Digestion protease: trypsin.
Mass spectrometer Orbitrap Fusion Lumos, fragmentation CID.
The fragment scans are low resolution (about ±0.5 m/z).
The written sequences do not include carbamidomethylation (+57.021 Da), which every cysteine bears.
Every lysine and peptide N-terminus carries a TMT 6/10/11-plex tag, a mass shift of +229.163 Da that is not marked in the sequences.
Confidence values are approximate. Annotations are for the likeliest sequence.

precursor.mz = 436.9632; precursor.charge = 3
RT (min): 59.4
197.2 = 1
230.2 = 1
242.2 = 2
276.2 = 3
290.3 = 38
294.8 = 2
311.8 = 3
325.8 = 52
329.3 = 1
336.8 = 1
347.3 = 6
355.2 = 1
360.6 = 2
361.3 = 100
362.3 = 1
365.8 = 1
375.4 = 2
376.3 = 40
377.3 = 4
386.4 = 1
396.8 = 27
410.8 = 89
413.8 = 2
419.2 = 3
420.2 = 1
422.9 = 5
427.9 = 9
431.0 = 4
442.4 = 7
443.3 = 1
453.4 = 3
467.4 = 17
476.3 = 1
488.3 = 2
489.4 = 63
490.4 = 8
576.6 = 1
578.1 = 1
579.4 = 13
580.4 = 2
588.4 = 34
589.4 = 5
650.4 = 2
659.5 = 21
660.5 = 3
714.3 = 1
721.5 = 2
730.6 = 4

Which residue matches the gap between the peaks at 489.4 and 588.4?
Spacing 99.0 -> valine (V), residue mass 99.1.

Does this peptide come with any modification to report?
No, nothing to report.

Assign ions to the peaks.
376.3 is y1 +K, 489.4 is y2 +L, 588.4 is y3 +V, 294.8 is y3^2, 659.5 is y4 +A, 730.6 is y5 +A, 442.4 is b2 +VI, 579.4 is b3 +H, 650.4 is b4 +A, 325.8 is b4^2, 721.5 is b5 +A, 361.3 is b5^2, 410.8 is b6^2 +V, 467.4 is b7^2 +L, 290.3 is b3^2 or y6^3, 377.3 is y1+i, 443.3 is b2+i, 490.4 is y2+i, 580.4 is b3+i, 589.4 is y3+i, 660.5 is y4+i

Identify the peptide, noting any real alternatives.
VIHAAVLK
Reliability: almost certain, 99%
Also possible: none found

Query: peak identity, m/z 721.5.
At m/z 721.5: b5, corresponding to the first 5 residues (VIHAA), charge 1+.

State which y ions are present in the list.
y1, y2, y3, y4 and y5.

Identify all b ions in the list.
b2, b3, b4, b5, b6 and b7.

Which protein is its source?
Rab3 GTPase-activating protein catalytic subunit (RAB3GAP1, Q15042), residues 784 to 791.